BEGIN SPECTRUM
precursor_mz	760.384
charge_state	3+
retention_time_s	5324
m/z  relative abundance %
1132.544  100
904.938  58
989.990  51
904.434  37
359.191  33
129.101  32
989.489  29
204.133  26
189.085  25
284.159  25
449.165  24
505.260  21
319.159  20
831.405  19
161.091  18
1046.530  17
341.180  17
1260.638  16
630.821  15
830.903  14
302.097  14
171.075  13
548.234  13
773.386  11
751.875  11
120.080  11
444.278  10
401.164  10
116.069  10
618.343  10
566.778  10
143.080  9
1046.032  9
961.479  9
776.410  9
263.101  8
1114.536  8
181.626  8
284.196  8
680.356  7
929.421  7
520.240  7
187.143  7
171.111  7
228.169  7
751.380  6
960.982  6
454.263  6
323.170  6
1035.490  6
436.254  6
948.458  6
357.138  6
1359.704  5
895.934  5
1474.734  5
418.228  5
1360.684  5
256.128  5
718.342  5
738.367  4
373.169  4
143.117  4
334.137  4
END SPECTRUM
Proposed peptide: STLGIFDADVKPSGDSALSVDGK (99%)
PTMs: none
Theoretical neutral mass: 2278.1329 Da
Intensity explained: 86%
Cleavages seen: 18 of 22
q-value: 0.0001
Neutral mass: 2278.130 Da
Order not shown by the fragments: S1-T2, G14-D15, S16-A17, G22-K23
Annotated peaks:
- 204.133: y2
- 319.159: y3
- 418.228: y4
- 505.260: y5
- 618.343: y6
- 776.410: y8
- 948.458: y10
- 1035.490: y11
- 1132.544: y12
- 566.778: y12^2+
- 1260.638: y13
- 630.821: y13^2+
- 1359.704: y14
- 680.356: y14^2+
- 1474.734: y15
- 773.386: y16^2+
- 830.903: y17^2+
- 904.434: y18^2+
- 960.982: y19^2+
- 989.489: y20^2+
- 1046.032: y21^2+
- 189.085: b2
- 359.191: b4
- 831.405: b17^2+
- 129.101: y1-H2O
- 1114.536: y12-H2O
- 171.075: b2-H2O
- 284.159: b3-H2O
- 341.180: b4-H2O
- 454.263: b5-H2O
- 161.091: a2
- 143.117: int LG-CO
- 171.111: int LG
- 228.169: int VK
- 263.101: int FD
- 284.196: int LGI
- 302.097: int DAD
- 334.137: int FDA
- 357.138: int PSGD
- 401.164: int DADV
- 449.165: int FDAD
- 120.080: imm F
- 904.938: y18^2+ iso1
- 961.479: y19^2+ iso1
- 989.990: y20^2+ iso1
- 1046.530: y21^2+ iso1

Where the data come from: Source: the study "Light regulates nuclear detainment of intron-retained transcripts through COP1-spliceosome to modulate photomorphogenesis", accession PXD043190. The analysed material came from Arabidopsis thaliana. The proteins were cleaved with trypsin. Fragmentation: HCD; instrument: Orbitrap Fusion.